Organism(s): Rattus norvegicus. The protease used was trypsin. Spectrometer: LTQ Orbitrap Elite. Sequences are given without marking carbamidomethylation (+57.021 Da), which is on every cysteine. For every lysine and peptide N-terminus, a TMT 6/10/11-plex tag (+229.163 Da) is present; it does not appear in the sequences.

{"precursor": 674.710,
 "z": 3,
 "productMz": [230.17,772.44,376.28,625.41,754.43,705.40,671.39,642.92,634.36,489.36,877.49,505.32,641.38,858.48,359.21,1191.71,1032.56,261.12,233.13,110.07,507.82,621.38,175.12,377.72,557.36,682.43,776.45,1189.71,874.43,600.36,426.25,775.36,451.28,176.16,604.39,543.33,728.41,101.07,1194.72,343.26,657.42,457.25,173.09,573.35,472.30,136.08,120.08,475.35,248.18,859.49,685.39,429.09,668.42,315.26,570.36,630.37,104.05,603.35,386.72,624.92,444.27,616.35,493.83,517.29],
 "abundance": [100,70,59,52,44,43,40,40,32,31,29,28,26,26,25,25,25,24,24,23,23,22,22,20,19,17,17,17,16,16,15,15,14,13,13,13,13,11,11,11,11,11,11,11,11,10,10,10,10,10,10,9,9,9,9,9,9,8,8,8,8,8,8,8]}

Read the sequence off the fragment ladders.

The 3+ precursor ion, m/z 674.710, has neutral mass 2021.108 Da.

y ions in order from the C-terminus, measured from water plus a proton (19.018):
y1 376.28: +357.26 = K(+229.16)
y2 505.32: +129.04 = E
y3 634.36: +129.04 = E
y4 705.40: +71.04 = A
y6 877.49: +172.09 = a gap consistent with A + T
Remainder from the last y ion to MH+: 1144.63 = a stretch of undetermined residues

b ladder as read from the N-terminus, with a proton (1.007) as the base:
b1 359.21: +358.20 = E with the terminal +229.16
b2 472.30: +113.09 = L/I
b3 543.33: +71.03 = A
b4 600.36: +57.03 = G
b5 671.39: +71.03 = A
b6 772.44: +101.05 = T
b8 1032.56: +260.12 = a gap consistent with L/I + M(+15.99), or P + Y

The complement of y 877.49 lies 113.07 from b 1032.56: L/I

These steps get as far as ELAGAT<gap 260.12>L<gap 172.09>AEEK, leaving the gaps open. I and L are not distinguished.

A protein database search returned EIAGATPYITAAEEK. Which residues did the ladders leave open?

- PY: calculated 260.116, observed 260.12
- TA: calculated 172.085, observed 172.09
Its calculated mass is 2021.109 Da, and the precursor gives 2021.108.

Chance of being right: 0.99
Fragment ions: 230.17 whole tag; 772.44 b6; 376.28 y1; 754.43 b6-H2O; 705.40 y4; 671.39 b5; 634.36 y3; 877.49 y6; 505.32 y2; 359.21 b1; 1032.56 b8; 600.36 b4; 543.33 b3; 472.30 b2; 136.08 Imm-Y; 616.35 y3-H2O